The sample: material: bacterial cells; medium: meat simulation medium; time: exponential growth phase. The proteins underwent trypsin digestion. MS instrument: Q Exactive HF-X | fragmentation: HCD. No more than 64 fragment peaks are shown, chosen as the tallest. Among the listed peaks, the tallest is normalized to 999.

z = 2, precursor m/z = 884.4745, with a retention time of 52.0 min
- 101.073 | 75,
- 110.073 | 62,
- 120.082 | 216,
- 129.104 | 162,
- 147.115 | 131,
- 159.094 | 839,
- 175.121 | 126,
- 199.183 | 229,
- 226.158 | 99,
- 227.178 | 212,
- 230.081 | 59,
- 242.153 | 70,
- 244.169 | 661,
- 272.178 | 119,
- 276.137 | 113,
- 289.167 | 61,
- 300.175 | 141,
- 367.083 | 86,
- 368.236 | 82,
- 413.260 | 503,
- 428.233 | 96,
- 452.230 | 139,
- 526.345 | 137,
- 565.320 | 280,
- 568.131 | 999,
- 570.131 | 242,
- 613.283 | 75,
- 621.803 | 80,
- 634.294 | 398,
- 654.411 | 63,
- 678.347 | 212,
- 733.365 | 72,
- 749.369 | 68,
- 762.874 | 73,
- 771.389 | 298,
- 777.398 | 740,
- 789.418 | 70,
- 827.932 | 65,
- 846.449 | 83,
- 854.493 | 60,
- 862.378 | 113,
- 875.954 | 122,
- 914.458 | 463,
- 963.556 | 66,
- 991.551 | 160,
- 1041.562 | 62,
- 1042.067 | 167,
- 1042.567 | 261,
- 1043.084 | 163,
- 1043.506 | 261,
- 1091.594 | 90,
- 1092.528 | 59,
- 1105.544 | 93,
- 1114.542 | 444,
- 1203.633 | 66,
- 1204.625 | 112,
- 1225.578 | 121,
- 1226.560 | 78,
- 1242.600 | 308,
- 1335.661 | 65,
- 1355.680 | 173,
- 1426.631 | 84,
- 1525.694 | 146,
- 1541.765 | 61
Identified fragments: 101.073: Q immonium, 110.073: H immonium, 159.094: W immonium, 175.121: y1, 199.183: a2, 227.178: b2, 242.153: internal-LQ, 272.178: internal-LW-CO, 289.167: y2, 300.175: internal-LW, 413.260: b3, 428.233: internal-WLQ, 452.230: y3, 526.345: b4, 565.320: y4, 621.803: y10++, 654.411: b5, 678.347: y11++, 762.874: y12-NH3++, 771.389: y12++, 777.398: y6, 827.932: y13++, 854.493: b7, 875.954: precursor-NH3++, 914.458: y7, 963.556: a8, 991.551: b8, 1043.506: y8, 1114.542: y9, 1203.633: b10, 1225.578: y10-NH3, 1242.600: y10, 1355.680: y11, 1541.765: y12
Top candidate: LLWLQAEHPDIYNR
Conf.: 50%
Close rivals: ILWLQAEHPDIYNR (prob. 50%)
Probably co-isolated: GTFQMVFDHYEAVPK (2+, m/z 884.93): 147.115: y1, 244.169: y2, 1105.544: y9, 1335.661: y11, 1426.631: b12, 1525.694: b13